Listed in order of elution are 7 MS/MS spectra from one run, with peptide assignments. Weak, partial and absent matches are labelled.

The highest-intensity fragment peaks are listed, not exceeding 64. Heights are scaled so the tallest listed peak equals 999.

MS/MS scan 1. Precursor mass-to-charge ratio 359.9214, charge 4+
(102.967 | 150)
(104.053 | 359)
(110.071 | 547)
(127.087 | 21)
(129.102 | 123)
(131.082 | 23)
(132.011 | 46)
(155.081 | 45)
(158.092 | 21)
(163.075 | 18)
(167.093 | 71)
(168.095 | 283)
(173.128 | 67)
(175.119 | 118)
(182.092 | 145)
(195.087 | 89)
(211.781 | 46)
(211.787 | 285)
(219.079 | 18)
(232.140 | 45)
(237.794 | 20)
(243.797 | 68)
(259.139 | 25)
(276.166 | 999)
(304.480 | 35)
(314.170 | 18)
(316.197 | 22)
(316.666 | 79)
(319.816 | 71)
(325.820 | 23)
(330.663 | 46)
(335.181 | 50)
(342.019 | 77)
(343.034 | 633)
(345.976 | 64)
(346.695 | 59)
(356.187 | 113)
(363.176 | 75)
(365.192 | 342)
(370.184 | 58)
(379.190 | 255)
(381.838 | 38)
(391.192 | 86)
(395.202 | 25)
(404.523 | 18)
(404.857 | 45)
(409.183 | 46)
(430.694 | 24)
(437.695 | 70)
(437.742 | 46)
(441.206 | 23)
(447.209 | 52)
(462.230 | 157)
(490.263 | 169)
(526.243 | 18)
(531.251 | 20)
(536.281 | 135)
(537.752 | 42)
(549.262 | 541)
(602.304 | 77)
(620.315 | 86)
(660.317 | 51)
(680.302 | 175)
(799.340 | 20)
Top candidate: PGAHSLGHMSADTR [99%]
Ion assignments:
(102.967 | 150) "?"
(104.053 | 359) "M immonium"
(110.071 | 547) "H immonium"
(127.087 | 21) "a2"
(129.102 | 123) "?"
(131.082 | 23) "?"
(132.011 | 46) "?"
(155.081 | 45) "b2"
(158.092 | 21) "y1-NH3"
(163.075 | 18) "?"
(167.093 | 71) "int GH-CO"
(168.095 | 283) "?"
(173.128 | 67) "?"
(175.119 | 118) "y1"
(182.092 | 145) "b4^2"
(195.087 | 89) "int GH"
(211.781 | 46) "?"
(211.787 | 285) "?"
(219.079 | 18) "int MS"
(232.140 | 45) "?"
(237.794 | 20) "?"
(243.797 | 68) "?"
(259.139 | 25) "y2-NH3"
(276.166 | 999) "y2"
(304.480 | 35) "?"
(314.170 | 18) "?"
(316.197 | 22) "?"
(316.666 | 79) "?"
(319.816 | 71) "?"
(325.820 | 23) "b10^3"
(330.663 | 46) "?"
(335.181 | 50) "a4"
(342.019 | 77) "?"
(343.034 | 633) "?"
(345.976 | 64) "?"
(346.695 | 59) "?"
(356.187 | 113) "?"
(363.176 | 75) "b4"
(365.192 | 342) "?"
(370.184 | 58) "b8-H2O^2"
(379.190 | 255) "b8^2"
(381.838 | 38) "?"
(391.192 | 86) "y3"
(395.202 | 25) "int HSLG"
(404.523 | 18) "y11^3"
(404.857 | 45) "?"
(409.183 | 46) "y7^2"
(430.694 | 24) "?"
(437.695 | 70) "y8^2"
(437.742 | 46) "?"
(441.206 | 23) "?"
(447.209 | 52) "y13^3"
(462.230 | 157) "y4"
(490.263 | 169) "?"
(526.243 | 18) "?"
(531.251 | 20) "y5-H2O"
(536.281 | 135) "?"
(537.752 | 42) "y10^2"
(549.262 | 541) "y5"
(602.304 | 77) "b7-H2O"
(620.315 | 86) "b7"
(660.317 | 51) "?"
(680.302 | 175) "y6"
(799.340 | 20) "?"

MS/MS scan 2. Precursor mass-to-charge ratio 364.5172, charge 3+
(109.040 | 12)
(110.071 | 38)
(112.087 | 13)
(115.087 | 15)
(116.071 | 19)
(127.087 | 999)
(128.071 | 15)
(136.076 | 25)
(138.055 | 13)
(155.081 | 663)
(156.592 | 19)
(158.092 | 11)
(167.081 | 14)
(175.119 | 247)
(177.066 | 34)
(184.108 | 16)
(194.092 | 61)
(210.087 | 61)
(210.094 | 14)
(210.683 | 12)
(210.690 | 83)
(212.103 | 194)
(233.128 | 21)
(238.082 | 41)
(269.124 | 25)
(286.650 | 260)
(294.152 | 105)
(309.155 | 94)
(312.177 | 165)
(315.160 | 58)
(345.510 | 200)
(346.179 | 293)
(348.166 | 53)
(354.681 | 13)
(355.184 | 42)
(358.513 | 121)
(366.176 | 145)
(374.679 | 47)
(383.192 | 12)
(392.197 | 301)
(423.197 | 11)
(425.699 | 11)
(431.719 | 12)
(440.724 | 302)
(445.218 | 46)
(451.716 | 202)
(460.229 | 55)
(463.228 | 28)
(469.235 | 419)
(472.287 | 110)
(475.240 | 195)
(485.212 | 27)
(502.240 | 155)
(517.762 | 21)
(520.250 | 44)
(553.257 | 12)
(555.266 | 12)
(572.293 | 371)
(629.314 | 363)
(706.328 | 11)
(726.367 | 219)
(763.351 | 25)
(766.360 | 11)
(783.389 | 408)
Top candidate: GPGPGPGPYHR [99%]
Ion assignments:
(109.040 | 12) "?"
(110.071 | 38) "H immonium"
(112.087 | 13) "R-NH3 immonium"
(115.087 | 15) "?"
(116.071 | 19) "?"
(127.087 | 999) "a2"
(128.071 | 15) "?"
(136.076 | 25) "Y immonium"
(138.055 | 13) "?"
(155.081 | 663) "b2"
(156.592 | 19) "y2^2"
(158.092 | 11) "y1-NH3"
(167.081 | 14) "?"
(175.119 | 247) "y1"
(177.066 | 34) "?"
(184.108 | 16) "a3"
(194.092 | 61) "b3-H2O"
(210.087 | 61) "?"
(210.094 | 14) "?"
(210.683 | 12) "?"
(210.690 | 83) "?"
(212.103 | 194) "b3"
(233.128 | 21) "?"
(238.082 | 41) "?"
(269.124 | 25) "?"
(286.650 | 260) "y4^2"
(294.152 | 105) "y8^3"
(309.155 | 94) "b4"
(312.177 | 165) "y2"
(315.160 | 58) "y5^2"
(345.510 | 200) "y10^3"
(346.179 | 293) "?"
(348.166 | 53) "b5-H2O"
(354.681 | 13) "?"
(355.184 | 42) "?"
(358.513 | 121) "precursor-H2O^3"
(366.176 | 145) "b5"
(374.679 | 47) "?"
(383.192 | 12) "?"
(392.197 | 301) "y7^2"
(423.197 | 11) "?"
(425.699 | 11) "?"
(431.719 | 12) "?"
(440.724 | 302) "y8^2"
(445.218 | 46) "b6-H2O"
(451.716 | 202) "?"
(460.229 | 55) "?"
(463.228 | 28) "b6"
(469.235 | 419) "y9^2"
(472.287 | 110) "?"
(475.240 | 195) "y3"
(485.212 | 27) "?"
(502.240 | 155) "b7-H2O"
(517.762 | 21) "y10^2"
(520.250 | 44) "b7"
(553.257 | 12) "?"
(555.266 | 12) "y4-NH3"
(572.293 | 371) "y4"
(629.314 | 363) "y5"
(706.328 | 11) "?"
(726.367 | 219) "y6"
(763.351 | 25) "?"
(766.360 | 11) "y7-NH3"
(783.389 | 408) "y7"

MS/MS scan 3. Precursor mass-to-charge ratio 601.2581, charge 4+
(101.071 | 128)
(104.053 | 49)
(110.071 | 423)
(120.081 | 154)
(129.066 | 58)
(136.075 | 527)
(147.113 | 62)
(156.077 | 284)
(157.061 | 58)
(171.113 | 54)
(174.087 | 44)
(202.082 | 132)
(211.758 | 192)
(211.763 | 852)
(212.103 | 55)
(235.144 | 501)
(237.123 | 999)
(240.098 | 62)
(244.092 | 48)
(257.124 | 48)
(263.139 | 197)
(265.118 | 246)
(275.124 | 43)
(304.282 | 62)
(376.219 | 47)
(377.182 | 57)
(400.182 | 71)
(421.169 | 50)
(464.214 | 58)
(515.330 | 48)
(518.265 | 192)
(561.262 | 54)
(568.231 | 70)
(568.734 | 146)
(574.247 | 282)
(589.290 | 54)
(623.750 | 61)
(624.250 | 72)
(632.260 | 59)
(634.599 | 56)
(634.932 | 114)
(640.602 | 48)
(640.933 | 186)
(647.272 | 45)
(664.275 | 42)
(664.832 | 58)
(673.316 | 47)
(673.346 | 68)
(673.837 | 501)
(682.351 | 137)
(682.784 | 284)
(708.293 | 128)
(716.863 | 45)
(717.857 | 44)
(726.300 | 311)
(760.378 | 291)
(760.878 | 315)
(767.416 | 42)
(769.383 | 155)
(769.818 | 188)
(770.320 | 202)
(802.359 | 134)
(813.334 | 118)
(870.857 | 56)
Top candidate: VYNSPTNSSSTQDSMEVGHSHH as its M+1 isotope [85%]; or anything else [15%]
Ion assignments:
(101.071 | 128) "Q immonium"
(104.053 | 49) "M immonium"
(110.071 | 423) "H immonium"
(120.081 | 154) "?"
(129.066 | 58) "?"
(136.075 | 527) "Y immonium"
(147.113 | 62) "?"
(156.077 | 284) "y1"
(157.061 | 58) "?"
(171.113 | 54) "?"
(174.087 | 44) "?"
(202.082 | 132) "?"
(211.758 | 192) "?"
(211.763 | 852) "?"
(212.103 | 55) "?"
(235.144 | 501) "a2"
(237.123 | 999) "?"
(240.098 | 62) "?"
(244.092 | 48) "?"
(257.124 | 48) "?"
(263.139 | 197) "b2"
(265.118 | 246) "?"
(275.124 | 43) "y2-H2O"
(304.282 | 62) "?"
(376.219 | 47) "?"
(377.182 | 57) "b3"
(400.182 | 71) "int NSPT"
(421.169 | 50) "?"
(464.214 | 58) "b4"
(515.330 | 48) "?"
(518.265 | 192) "?"
(561.262 | 54) "b5"
(568.231 | 70) "y10^2"
(568.734 | 146) "y10^2+i"
(574.247 | 282) "y5"
(589.290 | 54) "?"
(623.750 | 61) "y11-NH3^2"
(624.250 | 72) "y11-NH3^2+i"
(632.260 | 59) "y11^2"
(634.599 | 56) "?"
(634.932 | 114) "?"
(640.602 | 48) "?"
(640.933 | 186) "?"
(647.272 | 45) "?"
(664.275 | 42) "?"
(664.832 | 58) "?"
(673.316 | 47) "y6"
(673.346 | 68) "?"
(673.837 | 501) "?"
(682.351 | 137) "?"
(682.784 | 284) "y12^2"
(708.293 | 128) "?"
(716.863 | 45) "?"
(717.857 | 44) "?"
(726.300 | 311) "y13^2"
(760.378 | 291) "?"
(760.878 | 315) "?"
(767.416 | 42) "?"
(769.383 | 155) "?"
(769.818 | 188) "y14^2"
(770.320 | 202) "y14^2+i"
(802.359 | 134) "y7"
(813.334 | 118) "y15^2"
(870.857 | 56) "?"

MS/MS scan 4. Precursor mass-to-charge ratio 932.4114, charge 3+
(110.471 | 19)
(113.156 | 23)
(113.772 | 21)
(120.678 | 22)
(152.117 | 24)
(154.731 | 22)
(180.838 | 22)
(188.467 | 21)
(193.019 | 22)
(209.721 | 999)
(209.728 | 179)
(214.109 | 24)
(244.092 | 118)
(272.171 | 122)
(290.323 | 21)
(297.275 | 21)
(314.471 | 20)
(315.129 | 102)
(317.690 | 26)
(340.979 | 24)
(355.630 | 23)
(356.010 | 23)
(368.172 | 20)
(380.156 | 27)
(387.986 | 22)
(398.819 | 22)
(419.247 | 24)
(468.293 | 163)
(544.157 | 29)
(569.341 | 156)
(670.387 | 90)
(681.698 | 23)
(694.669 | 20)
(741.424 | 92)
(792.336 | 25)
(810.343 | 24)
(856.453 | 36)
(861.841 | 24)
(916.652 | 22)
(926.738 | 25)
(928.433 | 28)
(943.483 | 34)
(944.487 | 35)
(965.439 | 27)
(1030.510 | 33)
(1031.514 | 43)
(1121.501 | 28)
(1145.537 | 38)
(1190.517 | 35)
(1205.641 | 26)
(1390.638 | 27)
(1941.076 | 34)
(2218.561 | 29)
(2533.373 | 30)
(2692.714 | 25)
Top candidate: (+42.01)-ETKDQAFC(+57.02)KQENEDSSDATTPVPR [90%]
Ion assignments:
(110.471 | 19) "?"
(113.156 | 23) "?"
(113.772 | 21) "?"
(120.678 | 22) "?"
(152.117 | 24) "?"
(154.731 | 22) "?"
(180.838 | 22) "?"
(188.467 | 21) "?"
(193.019 | 22) "?"
(209.721 | 999) "?"
(209.728 | 179) "?"
(214.109 | 24) "?"
(244.092 | 118) "?"
(272.171 | 122) "y2"
(290.323 | 21) "?"
(297.275 | 21) "?"
(314.471 | 20) "?"
(315.129 | 102) "int DQA"
(317.690 | 26) "?"
(340.979 | 24) "?"
(355.630 | 23) "?"
(356.010 | 23) "?"
(368.172 | 20) "?"
(380.156 | 27) "?"
(387.986 | 22) "?"
(398.819 | 22) "?"
(419.247 | 24) "?"
(468.293 | 163) "y4"
(544.157 | 29) "?"
(569.341 | 156) "y5"
(670.387 | 90) "y6"
(681.698 | 23) "?"
(694.669 | 20) "?"
(741.424 | 92) "y7"
(792.336 | 25) "?"
(810.343 | 24) "?"
(856.453 | 36) "y8"
(861.841 | 24) "?"
(916.652 | 22) "?"
(926.738 | 25) "precursor-NH3^3"
(928.433 | 28) "?"
(943.483 | 34) "y9"
(944.487 | 35) "y9+i"
(965.439 | 27) "?"
(1030.510 | 33) "y10"
(1031.514 | 43) "y10+i"
(1121.501 | 28) "?"
(1145.537 | 38) "y11"
(1190.517 | 35) "?"
(1205.641 | 26) "?"
(1390.638 | 27) "?"
(1941.076 | 34) "?"
(2218.561 | 29) "?"
(2533.373 | 30) "?"
(2692.714 | 25) "?"

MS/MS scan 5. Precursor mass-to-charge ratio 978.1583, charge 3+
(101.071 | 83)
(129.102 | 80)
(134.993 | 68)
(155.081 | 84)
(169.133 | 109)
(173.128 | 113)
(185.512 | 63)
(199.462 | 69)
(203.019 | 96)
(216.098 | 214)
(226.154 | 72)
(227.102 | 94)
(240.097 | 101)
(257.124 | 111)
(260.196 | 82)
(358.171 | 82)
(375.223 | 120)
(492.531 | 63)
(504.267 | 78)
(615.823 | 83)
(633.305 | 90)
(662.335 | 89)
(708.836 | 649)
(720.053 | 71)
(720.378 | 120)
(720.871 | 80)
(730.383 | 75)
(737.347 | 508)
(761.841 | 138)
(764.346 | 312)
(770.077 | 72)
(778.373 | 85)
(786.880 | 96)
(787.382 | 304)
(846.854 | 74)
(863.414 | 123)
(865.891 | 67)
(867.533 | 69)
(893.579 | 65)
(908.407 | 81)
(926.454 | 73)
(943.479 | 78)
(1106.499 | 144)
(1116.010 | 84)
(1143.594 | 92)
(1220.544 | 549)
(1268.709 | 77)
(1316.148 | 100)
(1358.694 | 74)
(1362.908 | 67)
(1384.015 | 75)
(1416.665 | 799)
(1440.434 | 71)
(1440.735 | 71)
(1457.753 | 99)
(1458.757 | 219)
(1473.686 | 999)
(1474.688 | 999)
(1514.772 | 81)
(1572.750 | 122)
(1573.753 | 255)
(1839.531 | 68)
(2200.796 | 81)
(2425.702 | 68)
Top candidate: DTKKTKLESLSQ(+0.98)VGPVNENVMEEDLK [45%]; or DTKKTKLESLSQVGPVNENVMEEDLK as its M+1 isotope [40%]
Deamidation and a 13C precursor both add about 1 Da.
Ion assignments (top candidate):
(101.071 | 83) "?"
(129.102 | 80) "y1-H2O"
(134.993 | 68) "?"
(155.081 | 84) "int GP"
(169.133 | 109) "?"
(173.128 | 113) "?"
(185.512 | 63) "?"
(199.462 | 69) "?"
(203.019 | 96) "?"
(216.098 | 214) "?"
(226.154 | 72) "?"
(227.102 | 94) "?"
(240.097 | 101) "?"
(257.124 | 111) "?"
(260.196 | 82) "y2"
(358.171 | 82) "?"
(375.223 | 120) "y3"
(492.531 | 63) "?"
(504.267 | 78) "y4"
(615.823 | 83) "?"
(633.305 | 90) "y5"
(662.335 | 89) "?"
(708.836 | 649) "y12^2"
(720.053 | 71) "?"
(720.378 | 120) "?"
(720.871 | 80) "?"
(730.383 | 75) "?"
(737.347 | 508) "y13^2"
(761.841 | 138) "?"
(764.346 | 312) "y6"
(770.077 | 72) "?"
(778.373 | 85) "y14-NH3^2"
(786.880 | 96) "y14^2"
(787.382 | 304) "?"
(846.854 | 74) "?"
(863.414 | 123) "y7"
(865.891 | 67) "?"
(867.533 | 69) "?"
(893.579 | 65) "?"
(908.407 | 81) "?"
(926.454 | 73) "?"
(943.479 | 78) "?"
(1106.499 | 144) "y9"
(1116.010 | 84) "?"
(1143.594 | 92) "?"
(1220.544 | 549) "y10"
(1268.709 | 77) "?"
(1316.148 | 100) "?"
(1358.694 | 74) "y24^2"
(1362.908 | 67) "?"
(1384.015 | 75) "?"
(1416.665 | 799) "y12"
(1440.434 | 71) "?"
(1440.735 | 71) "?"
(1457.753 | 99) "?"
(1458.757 | 219) "?"
(1473.686 | 999) "y13"
(1474.688 | 999) "y13+i"
(1514.772 | 81) "?"
(1572.750 | 122) "y14"
(1573.753 | 255) "?"
(1839.531 | 68) "?"
(2200.796 | 81) "?"
(2425.702 | 68) "?"

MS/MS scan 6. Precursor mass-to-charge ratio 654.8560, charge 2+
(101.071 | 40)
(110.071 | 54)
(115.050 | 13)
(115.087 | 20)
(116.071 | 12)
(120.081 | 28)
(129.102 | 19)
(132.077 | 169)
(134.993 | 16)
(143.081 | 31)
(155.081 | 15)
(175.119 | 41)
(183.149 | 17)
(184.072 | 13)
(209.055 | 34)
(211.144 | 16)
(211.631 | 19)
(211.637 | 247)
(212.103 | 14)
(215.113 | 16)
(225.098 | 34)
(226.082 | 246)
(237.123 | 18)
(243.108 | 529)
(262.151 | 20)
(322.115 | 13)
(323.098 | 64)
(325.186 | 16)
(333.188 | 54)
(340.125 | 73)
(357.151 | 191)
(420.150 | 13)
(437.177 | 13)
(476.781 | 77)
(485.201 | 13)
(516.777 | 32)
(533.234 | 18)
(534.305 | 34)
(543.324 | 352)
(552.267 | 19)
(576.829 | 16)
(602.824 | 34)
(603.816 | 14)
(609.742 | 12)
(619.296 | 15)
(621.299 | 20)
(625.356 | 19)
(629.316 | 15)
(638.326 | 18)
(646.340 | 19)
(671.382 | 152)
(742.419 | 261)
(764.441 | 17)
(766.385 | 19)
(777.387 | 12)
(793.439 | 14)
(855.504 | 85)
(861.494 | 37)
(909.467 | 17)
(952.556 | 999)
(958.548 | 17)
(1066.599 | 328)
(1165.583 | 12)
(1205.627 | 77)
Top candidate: NQNPIAQPLASR [99%]
Ion assignments:
(101.071 | 40) "Q immonium"
(110.071 | 54) "?"
(115.050 | 13) "?"
(115.087 | 20) "?"
(116.071 | 12) "?"
(120.081 | 28) "?"
(129.102 | 19) "?"
(132.077 | 169) "?"
(134.993 | 16) "?"
(143.081 | 31) "?"
(155.081 | 15) "?"
(175.119 | 41) "y1"
(183.149 | 17) "int PI-CO"
(184.072 | 13) "?"
(209.055 | 34) "?"
(211.144 | 16) "int PI"
(211.631 | 19) "?"
(211.637 | 247) "?"
(212.103 | 14) "int NP"
(215.113 | 16) "a2"
(225.098 | 34) "b2-H2O"
(226.082 | 246) "b2-NH3"
(237.123 | 18) "?"
(243.108 | 529) "b2"
(262.151 | 20) "y2"
(322.115 | 13) "?"
(323.098 | 64) "?"
(325.186 | 16) "int NPI"
(333.188 | 54) "y3"
(340.125 | 73) "b3-NH3"
(357.151 | 191) "b3"
(420.150 | 13) "?"
(437.177 | 13) "b4-NH3"
(476.781 | 77) "y9^2"
(485.201 | 13) "?"
(516.777 | 32) "?"
(533.234 | 18) "?"
(534.305 | 34) "?"
(543.324 | 352) "y5"
(552.267 | 19) "?"
(576.829 | 16) "?"
(602.824 | 34) "?"
(603.816 | 14) "?"
(609.742 | 12) "?"
(619.296 | 15) "?"
(621.299 | 20) "b6-NH3"
(625.356 | 19) "?"
(629.316 | 15) "?"
(638.326 | 18) "b6"
(646.340 | 19) "precursor-NH3^2"
(671.382 | 152) "y6"
(742.419 | 261) "y7"
(764.441 | 17) "?"
(766.385 | 19) "b7"
(777.387 | 12) "?"
(793.439 | 14) "?"
(855.504 | 85) "y8"
(861.494 | 37) "?"
(909.467 | 17) "?"
(952.556 | 999) "y9"
(958.548 | 17) "?"
(1066.599 | 328) "y10"
(1165.583 | 12) "?"
(1205.627 | 77) "?"

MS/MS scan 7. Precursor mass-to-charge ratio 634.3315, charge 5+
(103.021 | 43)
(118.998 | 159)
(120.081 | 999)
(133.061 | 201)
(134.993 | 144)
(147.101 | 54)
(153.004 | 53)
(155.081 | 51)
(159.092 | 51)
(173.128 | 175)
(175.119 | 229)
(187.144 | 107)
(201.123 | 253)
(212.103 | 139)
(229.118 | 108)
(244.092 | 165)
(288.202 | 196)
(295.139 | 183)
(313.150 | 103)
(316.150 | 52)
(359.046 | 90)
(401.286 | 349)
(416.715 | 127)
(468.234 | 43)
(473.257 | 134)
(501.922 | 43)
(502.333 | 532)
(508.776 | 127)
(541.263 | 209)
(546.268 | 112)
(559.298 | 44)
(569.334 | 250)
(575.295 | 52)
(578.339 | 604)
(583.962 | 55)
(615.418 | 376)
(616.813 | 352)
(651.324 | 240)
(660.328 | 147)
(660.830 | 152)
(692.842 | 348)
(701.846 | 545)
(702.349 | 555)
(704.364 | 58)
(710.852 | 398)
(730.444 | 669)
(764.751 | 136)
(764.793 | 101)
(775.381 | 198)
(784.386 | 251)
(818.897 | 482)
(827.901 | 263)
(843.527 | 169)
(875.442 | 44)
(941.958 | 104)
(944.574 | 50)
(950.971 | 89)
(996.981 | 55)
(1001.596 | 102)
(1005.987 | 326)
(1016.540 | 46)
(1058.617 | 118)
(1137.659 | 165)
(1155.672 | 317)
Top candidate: (+42.01)-C(+57.02)RPLHQLATDSTFSLDQPGGTLDLTLIR [90%]
Ion assignments:
(103.021 | 43) "?"
(118.998 | 159) "?"
(120.081 | 999) "F immonium"
(133.061 | 201) "?"
(134.993 | 144) "?"
(147.101 | 54) "?"
(153.004 | 53) "?"
(155.081 | 51) "?"
(159.092 | 51) "?"
(173.128 | 175) "?"
(175.119 | 229) "y1"
(187.144 | 107) "?"
(201.123 | 253) "?"
(212.103 | 139) "int PGG"
(229.118 | 108) "?"
(244.092 | 165) "?"
(288.202 | 196) "y2"
(295.139 | 183) "?"
(313.150 | 103) "int PGGT"
(316.150 | 52) "int SLD"
(359.046 | 90) "?"
(401.286 | 349) "y3"
(416.715 | 127) "?"
(468.234 | 43) "?"
(473.257 | 134) "?"
(501.922 | 43) "?"
(502.333 | 532) "y4"
(508.776 | 127) "?"
(541.263 | 209) "int PGGTLD"
(546.268 | 112) "?"
(559.298 | 44) "?"
(569.334 | 250) "y11-H2O^2"
(575.295 | 52) "?"
(578.339 | 604) "y11^2"
(583.962 | 55) "?"
(615.418 | 376) "y5"
(616.813 | 352) "?"
(651.324 | 240) "?"
(660.328 | 147) "?"
(660.830 | 152) "?"
(692.842 | 348) "?"
(701.846 | 545) "?"
(702.349 | 555) "?"
(704.364 | 58) "?"
(710.852 | 398) "?"
(730.444 | 669) "y6"
(764.751 | 136) "?"
(764.793 | 101) "?"
(775.381 | 198) "?"
(784.386 | 251) "?"
(818.897 | 482) "?"
(827.901 | 263) "?"
(843.527 | 169) "y7"
(875.442 | 44) "?"
(941.958 | 104) "?"
(944.574 | 50) "y8"
(950.971 | 89) "?"
(996.981 | 55) "?"
(1001.596 | 102) "y9"
(1005.987 | 326) "?"
(1016.540 | 46) "?"
(1058.617 | 118) "y10"
(1137.659 | 165) "y11-H2O"
(1155.672 | 317) "y11"

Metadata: Derived from Homo sapiens. Experimental condition: strain: U2OS; material: cells; extract: SUMO-modified peptides enriched; method: Q Exactive HF, unfractionated; fraction: unfractionated. MS2 fragmentation method: HCD.